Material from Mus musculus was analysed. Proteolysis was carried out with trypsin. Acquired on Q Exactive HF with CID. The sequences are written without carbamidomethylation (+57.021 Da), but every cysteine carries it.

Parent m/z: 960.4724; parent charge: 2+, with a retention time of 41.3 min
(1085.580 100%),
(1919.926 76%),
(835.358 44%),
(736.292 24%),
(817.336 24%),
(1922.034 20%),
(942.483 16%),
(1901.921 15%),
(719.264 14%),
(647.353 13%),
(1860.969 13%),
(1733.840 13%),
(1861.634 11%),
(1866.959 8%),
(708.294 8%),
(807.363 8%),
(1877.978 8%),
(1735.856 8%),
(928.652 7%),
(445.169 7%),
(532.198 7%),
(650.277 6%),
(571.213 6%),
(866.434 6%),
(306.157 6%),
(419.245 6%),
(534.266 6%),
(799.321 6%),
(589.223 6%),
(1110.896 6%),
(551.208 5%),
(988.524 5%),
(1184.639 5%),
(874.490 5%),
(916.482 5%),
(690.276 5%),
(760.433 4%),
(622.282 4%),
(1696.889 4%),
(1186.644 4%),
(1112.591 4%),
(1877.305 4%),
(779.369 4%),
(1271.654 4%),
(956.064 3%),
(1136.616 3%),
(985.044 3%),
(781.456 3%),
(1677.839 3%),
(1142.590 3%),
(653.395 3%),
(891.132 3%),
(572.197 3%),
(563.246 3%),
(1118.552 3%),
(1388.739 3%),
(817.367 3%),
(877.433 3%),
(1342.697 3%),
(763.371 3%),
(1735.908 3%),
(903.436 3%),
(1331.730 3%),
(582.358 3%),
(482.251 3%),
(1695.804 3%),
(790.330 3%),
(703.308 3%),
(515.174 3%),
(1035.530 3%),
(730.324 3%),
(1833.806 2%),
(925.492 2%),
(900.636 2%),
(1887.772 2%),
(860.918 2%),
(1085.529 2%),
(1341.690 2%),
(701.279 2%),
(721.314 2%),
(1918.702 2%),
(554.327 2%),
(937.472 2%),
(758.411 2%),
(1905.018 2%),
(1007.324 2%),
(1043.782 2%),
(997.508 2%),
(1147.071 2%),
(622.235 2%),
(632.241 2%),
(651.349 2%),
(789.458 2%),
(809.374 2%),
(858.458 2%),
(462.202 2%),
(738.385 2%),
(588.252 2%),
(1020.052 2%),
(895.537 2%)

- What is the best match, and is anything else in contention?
  NASGDSGFVPNNILDIMR (very high, 99%)

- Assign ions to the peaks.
  y9 at 1085.580, precursor at 1919.926, b9 at 835.358, b8 at 736.292, b9-H2O at 817.336, b8-NH3 at 719.264, y5 at 647.353, a8 at 708.294, a9 at 807.363, b5 at 445.169, b6 at 532.198, b7-H2O at 571.213, y2 at 306.157, y3 at 419.245, y4 at 534.266, b7 at 589.223, y8 at 988.524, y10 at 1184.639, y7 at 874.490, y6 at 760.433, b7-NH3 at 572.197, y12 at 1388.739, y17 2+ at 903.436, y11 at 1331.730, b6-NH3 at 515.174, y13 2+ at 738.385

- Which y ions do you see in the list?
  y2, y3, y4, y5, y6, y7, y8, y9, y10, y11, y12, y13 and y17.

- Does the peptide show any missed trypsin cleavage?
  No.

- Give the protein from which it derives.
  Epidermal growth factor receptor kinase substrate 8 (Eps8, Q08509), residues 571 to 588.